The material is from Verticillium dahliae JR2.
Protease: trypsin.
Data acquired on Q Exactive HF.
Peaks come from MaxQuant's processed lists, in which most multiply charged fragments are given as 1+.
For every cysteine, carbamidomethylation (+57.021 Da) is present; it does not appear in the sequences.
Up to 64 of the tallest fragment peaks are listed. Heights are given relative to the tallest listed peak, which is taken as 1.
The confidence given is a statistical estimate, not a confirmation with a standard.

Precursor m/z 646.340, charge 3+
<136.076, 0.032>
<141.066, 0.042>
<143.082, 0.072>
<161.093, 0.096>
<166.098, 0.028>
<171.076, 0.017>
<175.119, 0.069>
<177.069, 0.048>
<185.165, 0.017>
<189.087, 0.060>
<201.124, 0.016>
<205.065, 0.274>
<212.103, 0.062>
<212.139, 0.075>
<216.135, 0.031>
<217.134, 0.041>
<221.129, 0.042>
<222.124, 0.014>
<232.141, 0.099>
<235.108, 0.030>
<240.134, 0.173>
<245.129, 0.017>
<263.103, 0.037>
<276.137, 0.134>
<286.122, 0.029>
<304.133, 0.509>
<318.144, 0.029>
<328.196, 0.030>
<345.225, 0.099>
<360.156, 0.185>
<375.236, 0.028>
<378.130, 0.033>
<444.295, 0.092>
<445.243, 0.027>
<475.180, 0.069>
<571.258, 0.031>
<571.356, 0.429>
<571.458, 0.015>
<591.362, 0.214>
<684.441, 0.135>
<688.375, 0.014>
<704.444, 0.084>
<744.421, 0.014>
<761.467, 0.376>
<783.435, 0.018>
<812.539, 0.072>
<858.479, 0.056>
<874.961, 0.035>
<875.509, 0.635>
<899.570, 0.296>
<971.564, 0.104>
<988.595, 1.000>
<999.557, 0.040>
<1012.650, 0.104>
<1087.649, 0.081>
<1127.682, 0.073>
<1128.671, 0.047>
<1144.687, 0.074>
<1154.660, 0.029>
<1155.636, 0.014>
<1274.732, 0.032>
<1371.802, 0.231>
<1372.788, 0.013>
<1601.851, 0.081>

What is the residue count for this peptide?
It has 17 residues.

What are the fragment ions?
a2: 161.093
b2-H2O: 171.076
y1: 175.119
b2: 189.087
b3-H2O: 318.144
internal DPF: 360.156
y3: 375.236
internal FDD: 378.130
internal FDDP: 475.180
y5: 571.356
y6: 684.441
y7: 812.539
y15++: 874.961
y8: 899.570
y9: 1012.650
y10: 1127.682
y11: 1274.732
y12: 1371.802
y14: 1601.851

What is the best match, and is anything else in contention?
STFDDPFDISKIPVVTR
Confidence: 0.99

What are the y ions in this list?
y1, y3, y5, y6, y7, y8, y9, y10, y11, y12, y14 and y15.